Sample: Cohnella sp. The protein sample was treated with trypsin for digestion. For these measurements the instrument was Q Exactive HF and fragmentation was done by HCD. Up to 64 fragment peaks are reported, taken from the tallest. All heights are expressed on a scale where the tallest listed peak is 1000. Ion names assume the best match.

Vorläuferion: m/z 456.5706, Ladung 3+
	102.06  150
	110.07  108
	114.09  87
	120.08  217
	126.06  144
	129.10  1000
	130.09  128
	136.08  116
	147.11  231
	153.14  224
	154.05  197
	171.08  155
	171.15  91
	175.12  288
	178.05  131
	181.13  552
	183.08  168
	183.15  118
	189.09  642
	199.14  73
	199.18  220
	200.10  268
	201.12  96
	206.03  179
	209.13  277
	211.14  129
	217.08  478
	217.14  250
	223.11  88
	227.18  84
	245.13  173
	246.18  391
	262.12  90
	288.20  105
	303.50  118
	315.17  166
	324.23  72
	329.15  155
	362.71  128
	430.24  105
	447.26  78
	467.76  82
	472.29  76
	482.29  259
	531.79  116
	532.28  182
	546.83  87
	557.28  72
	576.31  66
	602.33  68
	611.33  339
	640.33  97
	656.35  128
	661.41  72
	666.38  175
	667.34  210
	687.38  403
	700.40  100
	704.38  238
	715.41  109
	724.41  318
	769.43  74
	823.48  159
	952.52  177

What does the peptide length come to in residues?
Peptide length = 12 residues.

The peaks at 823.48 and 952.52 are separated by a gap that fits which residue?
The step is 129.04; glutamate (E) has residue mass 129.04 and matches it.

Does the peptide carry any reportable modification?
No reportable modification.

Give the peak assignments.
y1 at 175.12 | y2 at 288.20 | y4 at 482.29 | y5 at 611.33 | y6 at 724.41 | y6^2 at 362.71 | y7 at 823.48 | y8 at 952.52 | y10^2 at 576.31 | b2 at 217.08 | y8-H2O^2 at 467.76 | y9-H2O^2 at 531.79 | y9-NH3^2 at 532.28 | a2 at 189.09 | internal EAQ at 329.15 | imm(E) at 102.06 | imm(H) at 110.07

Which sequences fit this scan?
#1 SEAQEVLEGHLR: 0.99